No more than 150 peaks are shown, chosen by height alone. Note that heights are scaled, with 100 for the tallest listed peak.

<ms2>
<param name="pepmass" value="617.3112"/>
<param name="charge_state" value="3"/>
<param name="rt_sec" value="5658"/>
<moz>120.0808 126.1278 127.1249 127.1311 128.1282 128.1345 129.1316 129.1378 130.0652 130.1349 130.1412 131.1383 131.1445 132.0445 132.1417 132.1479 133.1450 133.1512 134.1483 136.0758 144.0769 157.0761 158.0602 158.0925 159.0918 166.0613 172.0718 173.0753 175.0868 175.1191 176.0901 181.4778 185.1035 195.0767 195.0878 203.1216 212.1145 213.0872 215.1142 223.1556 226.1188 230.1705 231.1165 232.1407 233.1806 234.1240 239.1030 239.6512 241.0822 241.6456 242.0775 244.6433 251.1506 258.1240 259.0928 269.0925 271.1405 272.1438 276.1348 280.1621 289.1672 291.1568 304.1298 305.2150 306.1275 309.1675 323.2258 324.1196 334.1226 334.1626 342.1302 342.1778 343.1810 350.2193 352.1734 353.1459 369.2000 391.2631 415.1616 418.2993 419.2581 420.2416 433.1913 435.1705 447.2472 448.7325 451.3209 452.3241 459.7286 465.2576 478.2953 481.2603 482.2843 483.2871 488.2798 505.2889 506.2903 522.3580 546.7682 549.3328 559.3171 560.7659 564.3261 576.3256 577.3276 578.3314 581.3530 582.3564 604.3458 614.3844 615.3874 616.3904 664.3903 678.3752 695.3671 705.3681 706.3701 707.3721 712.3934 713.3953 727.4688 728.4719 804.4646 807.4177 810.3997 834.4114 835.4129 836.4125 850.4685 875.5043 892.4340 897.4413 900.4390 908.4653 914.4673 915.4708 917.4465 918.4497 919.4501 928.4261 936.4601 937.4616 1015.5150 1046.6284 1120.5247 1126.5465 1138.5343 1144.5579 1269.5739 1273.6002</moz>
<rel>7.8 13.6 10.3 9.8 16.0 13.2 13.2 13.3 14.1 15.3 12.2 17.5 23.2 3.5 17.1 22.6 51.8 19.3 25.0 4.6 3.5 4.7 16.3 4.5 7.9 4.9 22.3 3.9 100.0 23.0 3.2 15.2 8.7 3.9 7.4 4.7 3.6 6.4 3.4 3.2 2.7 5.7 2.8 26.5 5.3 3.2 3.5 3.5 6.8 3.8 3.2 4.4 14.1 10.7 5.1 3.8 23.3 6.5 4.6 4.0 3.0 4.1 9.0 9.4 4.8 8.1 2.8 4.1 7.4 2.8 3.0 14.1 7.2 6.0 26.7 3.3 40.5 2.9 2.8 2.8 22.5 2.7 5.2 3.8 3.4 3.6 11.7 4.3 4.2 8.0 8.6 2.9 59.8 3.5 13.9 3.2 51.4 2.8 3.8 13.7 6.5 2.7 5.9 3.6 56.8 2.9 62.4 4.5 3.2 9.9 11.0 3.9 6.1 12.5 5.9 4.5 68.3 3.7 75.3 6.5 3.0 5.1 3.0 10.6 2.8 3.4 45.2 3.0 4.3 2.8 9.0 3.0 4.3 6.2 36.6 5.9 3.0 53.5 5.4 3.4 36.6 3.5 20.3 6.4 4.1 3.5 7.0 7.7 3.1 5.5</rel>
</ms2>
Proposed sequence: [+304.2071]-NSAEETW[+15.9949]MVIHGR [99%]
PTMs: a TMTpro tag on the N-terminus and oxidation on W7
Chemical formula: C73[13C]7H125N21[15N]2O25S
Error: +0.2 ppm
Intensity explained: 72%
Backbone bonds with an ion: 12 of 12
From protein: Cytochrome b5 type B (Cyb5b, Q9CQX2)
Residues the ladder does not order: none
Peak labels: 126.1278 [reporter ion]; 127.1249 [reporter ion]; 127.1311 [reporter ion]; 128.1282 [reporter ion]; 128.1345 [reporter ion]; 129.1316 [reporter ion]; 129.1378 [reporter ion]; 130.1349 [reporter ion]; 130.1412 [reporter ion]; 131.1383 [reporter ion]; 131.1445 [reporter ion]; 132.1417 [reporter ion]; 132.1479 [reporter ion]; 133.1450 [reporter ion]; 133.1512 [reporter ion]; 134.1483 [reporter ion]; 158.0925 [y1-NH3]; 159.0918 [Imm-W]; 175.1191 [y1]; 185.1035 [y3^2+]; 195.0878 [int(HG)]; 203.1216 [int(MV-CO)]; 215.1142 [y2-NH3]; 223.1556 [int(IH-CO)]; 231.1165 [int(MV)]; 232.1407 [y2]; 241.0822 [int(EE-H2O)]; 241.6456 [y4^2+]; 251.1506 [int(IH)]; 259.0928 [int(EE)]; 276.1348 [int(TW[+15.9949]-CO)]; 304.1298 [int(TW[+15.9949])]; 305.2150 [cleaved tag]; 306.1275 [int(W[+15.9949]M-CO)]; 334.1226 [int(W[+15.9949]M)]; 350.2193 [int(VIH)]; 352.1734 [y3-NH3]; 369.2000 [y3]; 391.2631 [a1]; 419.2581 [b1]; 433.1913 [int(W[+15.9949]MV)]; 435.1705 [int(TW[+15.9949]M)]; 465.2576 [y4-NH3]; 478.2953 [a2]; 481.2603 [int(MVIH)]; 482.2843 [y4]; 483.2871 [y4 13C]; 488.2798 [b2-H2O]; 506.2903 [b2]; 549.3328 [a3]; 559.3171 [b3-H2O]; 564.3261 [y5-NH3]; 577.3276 [b3]; 578.3314 [b3 13C]; 581.3530 [y5]; 582.3564 [y5 13C]; 678.3752 [a4]; 695.3671 [y6-NH3]; 706.3701 [b4]; 707.3721 [b4 13C]; 712.3934 [y6]; 713.3953 [y6 13C]; 807.4177 [a5]; 835.4129 [b5]; 836.4125 [b5 13C]; 897.4413 [y7-NH3]; 908.4653 [a6]; 914.4673 [y7]; 915.4708 [y7 13C]; 918.4497 [b6-H2O]; 919.4501 [b6-H2O 13C]; 936.4601 [b6]; 937.4616 [b6 13C]; 1015.5150 [y8]; 1120.5247 [b7-H2O]; 1126.5465 [y9-H2O]; 1138.5343 [b7]; 1144.5579 [y9]; 1269.5739 [b8]; 1273.6002 [y10]

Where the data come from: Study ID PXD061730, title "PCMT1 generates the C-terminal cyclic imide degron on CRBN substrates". The study's record names Homo sapiens and Mus musculus. Experimental condition: run type: fraction series; material: hippocampus; tmt channels: wild type and Crbn knockout mice (4 each); fraction: 7. Digested with trypsin. The measurements used Orbitrap Eclipse as the mass spectrometer and HCD for fragmentation.